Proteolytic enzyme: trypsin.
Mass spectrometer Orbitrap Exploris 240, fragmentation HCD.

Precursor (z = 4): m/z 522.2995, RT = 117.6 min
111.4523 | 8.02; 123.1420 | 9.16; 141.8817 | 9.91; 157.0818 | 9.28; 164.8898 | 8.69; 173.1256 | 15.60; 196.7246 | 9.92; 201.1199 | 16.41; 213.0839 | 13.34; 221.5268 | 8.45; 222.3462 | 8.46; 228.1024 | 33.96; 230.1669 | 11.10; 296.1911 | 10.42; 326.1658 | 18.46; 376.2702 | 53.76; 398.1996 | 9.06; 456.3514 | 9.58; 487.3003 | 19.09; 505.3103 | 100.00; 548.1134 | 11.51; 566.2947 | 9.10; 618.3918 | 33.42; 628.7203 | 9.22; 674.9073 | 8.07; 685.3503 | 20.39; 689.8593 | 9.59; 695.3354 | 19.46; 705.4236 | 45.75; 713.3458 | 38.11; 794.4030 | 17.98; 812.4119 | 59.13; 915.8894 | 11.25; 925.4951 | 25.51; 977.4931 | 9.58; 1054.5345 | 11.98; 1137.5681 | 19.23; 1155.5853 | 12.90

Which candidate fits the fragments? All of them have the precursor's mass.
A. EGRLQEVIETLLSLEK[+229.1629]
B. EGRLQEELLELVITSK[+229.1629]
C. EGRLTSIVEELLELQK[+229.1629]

Answer A: EGRLQEVIETLLSLEK[+229.1629]. Matching b and y ions: 9 for A, 2 for B and 1 for C.

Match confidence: 99%
Matched peaks: 173.1256: internal LS-CO, 201.1199: internal LS, 230.1669: cleaved tag, 376.2702: y1, 398.1996: b7-NH3 2+, 487.3003: y2-H2O, 505.3103: y2, 566.2947: b5-H2O, 618.3918: y3, 685.3503: a6, 695.3354: b6-H2O, 705.4236: y4, 713.3458: b6, 794.4030: b7-H2O, 812.4119: b7, 925.4951: b8, 1054.5345: b9, 1137.5681: b10-H2O, 1155.5853: b10